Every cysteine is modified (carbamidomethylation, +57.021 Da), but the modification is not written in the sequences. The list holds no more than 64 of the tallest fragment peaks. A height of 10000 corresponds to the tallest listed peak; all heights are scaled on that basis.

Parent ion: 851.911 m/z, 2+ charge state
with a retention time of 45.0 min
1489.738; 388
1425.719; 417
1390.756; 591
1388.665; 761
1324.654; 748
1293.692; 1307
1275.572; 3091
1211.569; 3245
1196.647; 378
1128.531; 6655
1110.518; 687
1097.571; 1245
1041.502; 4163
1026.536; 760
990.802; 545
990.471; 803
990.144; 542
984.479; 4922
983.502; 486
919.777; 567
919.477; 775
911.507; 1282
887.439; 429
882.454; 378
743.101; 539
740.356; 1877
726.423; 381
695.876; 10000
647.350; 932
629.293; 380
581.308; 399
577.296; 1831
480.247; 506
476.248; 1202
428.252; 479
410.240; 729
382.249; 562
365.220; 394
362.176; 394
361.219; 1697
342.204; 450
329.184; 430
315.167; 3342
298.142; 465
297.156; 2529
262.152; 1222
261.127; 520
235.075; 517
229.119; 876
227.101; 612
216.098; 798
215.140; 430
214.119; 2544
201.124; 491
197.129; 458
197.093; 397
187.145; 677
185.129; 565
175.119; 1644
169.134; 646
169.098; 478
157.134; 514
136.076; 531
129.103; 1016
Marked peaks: 175.119 y(1), 262.152 y(2), 361.219 y(3), 476.248 y(4), 577.296 y(5), 740.356 y(6), 887.439 y(7), 984.479 y(8), 1041.502 y(9), 1128.531 y(10), 1275.572 y(11), 1388.665 y(12), 214.119 b(2), 315.167 b(3), 428.252 b(4), 1110.518 y(10)-H2O, 1211.569 y(11)-CH4SO, 1324.654 y(12)-CH4SO, 197.093 b(2)-NH3, 297.156 b(3)-H2O, 298.142 b(3)-NH3, 410.240 b(4)-H2O, 187.145 int TL-CO, 197.129 int TL-H2O, 215.140 int TL, 216.098 int NT, 235.075 int M[Oxidation]S, 261.127 int LM[Oxidation], 329.184 int NTL, 362.176 int TLM[Oxidation], 136.076 imm Y
Interpretation: VNTLM[Oxidation]SGPFYTDVSR
Probability correct: 0.99
Modified residues: oxidation on M5
Calculated mass: 1701.8032 Da
Protein match: 3-oxoacyl-[acyl-carrier protein] reductase (FRAAL3560, Q0RJV7)
Location: 187-201
Taxon: Frankia alni
Stretches of unproven order: V1-N2
Looks chimeric with: LAEPPVADGQGGPNLLR (2+, m/z 852.45): 185.129 b(2), 726.423 y(7), 911.507 y(9), 1026.536 y(10), 1097.571 y(11), 1196.647 y(12), 1293.692 y(13), 1390.756 y(14)

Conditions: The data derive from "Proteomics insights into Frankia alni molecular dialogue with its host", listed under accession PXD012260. Sample species: Frankia alni ACN14a. Conditions of this sample: strain: ACN14a. The sample was digested using trypsin. Mass spectrometer used: Q Exactive.